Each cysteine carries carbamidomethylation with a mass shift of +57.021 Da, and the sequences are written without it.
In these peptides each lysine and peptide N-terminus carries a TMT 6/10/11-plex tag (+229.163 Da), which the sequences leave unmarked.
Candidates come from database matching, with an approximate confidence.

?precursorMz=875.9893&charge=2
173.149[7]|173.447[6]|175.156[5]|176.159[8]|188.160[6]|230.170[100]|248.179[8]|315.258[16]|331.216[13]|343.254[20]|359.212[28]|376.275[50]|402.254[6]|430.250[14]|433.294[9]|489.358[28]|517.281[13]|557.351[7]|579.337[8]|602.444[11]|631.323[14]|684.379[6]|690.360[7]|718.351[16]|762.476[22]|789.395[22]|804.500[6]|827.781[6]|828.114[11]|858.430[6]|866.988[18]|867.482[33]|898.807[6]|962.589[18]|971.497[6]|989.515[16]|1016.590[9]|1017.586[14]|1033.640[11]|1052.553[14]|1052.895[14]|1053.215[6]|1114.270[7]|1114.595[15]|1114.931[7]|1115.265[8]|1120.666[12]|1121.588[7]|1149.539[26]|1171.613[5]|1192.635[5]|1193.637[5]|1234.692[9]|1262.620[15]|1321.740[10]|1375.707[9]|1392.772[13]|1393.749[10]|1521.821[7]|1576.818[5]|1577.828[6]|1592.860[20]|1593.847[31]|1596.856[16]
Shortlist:
  EASNSASLCILK, 99%
Molecular formula: C69[13C]8H133N17[15N]2O24S; Calculated monoisotopic mass: 1749.9701 Da; Backbone bonds with an ion: 10 of 11; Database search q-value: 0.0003; Observed mass: 1749.964 Da
Ions assigned:
- 230.170: intact tag
- 376.275: y1
- 867.482: precursor-NH3^2
- 359.212: b1
- 489.358: y2
- 1149.539: b9
- 762.476: y4
- 789.395: b6
- 962.589: y6
- 866.988: precursor-H2O^2
- 989.515: b8
- 718.351: b5
- 1262.620: b10
- 430.250: b2
- 631.323: b4
- 1392.772: y11
- 517.281: b3
- 331.216: a1
- 1120.666: y8
- 602.444: y3
- 1033.640: y7
- 1321.740: y10
- 1234.692: y9
- 1375.707: b11
- 1016.590: y7-NH3
- 690.360: a5
- 402.254: a2
- 971.497: b8-H2O

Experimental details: Origin (species): Arabidopsis thaliana. The sample: material: seedling. Proteolysis was carried out with trypsin. The mass spectrometer used was Q Exactive, with HCD as the fragmentation method.